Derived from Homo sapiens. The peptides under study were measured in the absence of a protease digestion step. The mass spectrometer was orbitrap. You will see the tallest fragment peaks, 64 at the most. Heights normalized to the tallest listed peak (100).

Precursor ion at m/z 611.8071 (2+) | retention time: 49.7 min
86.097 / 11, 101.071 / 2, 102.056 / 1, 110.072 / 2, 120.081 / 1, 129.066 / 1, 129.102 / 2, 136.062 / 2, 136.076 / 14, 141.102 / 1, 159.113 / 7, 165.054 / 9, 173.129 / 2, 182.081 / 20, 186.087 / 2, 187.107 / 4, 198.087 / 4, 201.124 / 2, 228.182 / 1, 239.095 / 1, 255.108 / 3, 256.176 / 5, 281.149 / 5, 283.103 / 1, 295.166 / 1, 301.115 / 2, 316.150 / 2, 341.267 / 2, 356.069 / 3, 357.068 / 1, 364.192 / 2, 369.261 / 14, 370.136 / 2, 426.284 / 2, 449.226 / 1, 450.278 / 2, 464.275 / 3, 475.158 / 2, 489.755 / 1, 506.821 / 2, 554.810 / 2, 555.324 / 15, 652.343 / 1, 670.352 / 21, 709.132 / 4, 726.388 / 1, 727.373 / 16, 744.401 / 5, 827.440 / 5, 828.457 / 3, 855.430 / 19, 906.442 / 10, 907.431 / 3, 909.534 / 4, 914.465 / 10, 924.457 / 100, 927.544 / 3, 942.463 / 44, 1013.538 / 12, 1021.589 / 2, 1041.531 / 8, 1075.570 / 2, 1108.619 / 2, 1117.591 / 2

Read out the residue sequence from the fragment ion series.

The neutral mass of the precursor (m/z 611.8071, 2+) is 1221.600 Da.

Stepping through the b ions from the N-terminus, beginning from a proton (1.007):
b2 256.176: +255.169 = a gap that may be R + V (this step gives no order)
b3 369.261: +113.085 = L/I
b4 426.284: +57.023 = G
b5 555.324: +129.040 = E
b6 670.352: +115.028 = D
b7 727.373: +57.021 = G
b8 855.430: +128.057 = Q
b9 942.463: +87.033 = S
b10 1041.531: +99.068 = V
What remains between the final b ion and the whole peptide (MH+, less water)? 163.07 = Y

Together the steps give [255.169]LGEDGQSVY, with each open stretch written as its mass. I and L are not distinguished.

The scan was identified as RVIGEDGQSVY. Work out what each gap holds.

Gap 255.169 -> RV (255.170)
Calculated mass 1221.599 Da; observed 1221.600 Da.

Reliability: 99%
Peak assignments: 86.097 is imm(L/I), 101.071 is imm(Q), 102.056 is imm(E), 136.076 is imm(Y), 159.113 is internal SV-CO, 182.081 is y1+, 186.087 is internal GQ, 187.107 is internal SV, 228.182 is a2+, 256.176 is b2+, 281.149 is y2+, 301.115 is internal DGQ, 341.267 is a3+, 364.192 is b7++, 369.261 is b3+, 426.284 is b4+, 555.324 is b5+, 652.343 is b6-H2O+, 670.352 is b6+, 727.373 is b7+, 827.440 is a8+, 855.430 is b8+, 914.465 is a9+, 924.457 is b9-H2O+, 942.463 is b9+, 1013.538 is a10+, 1041.531 is b10+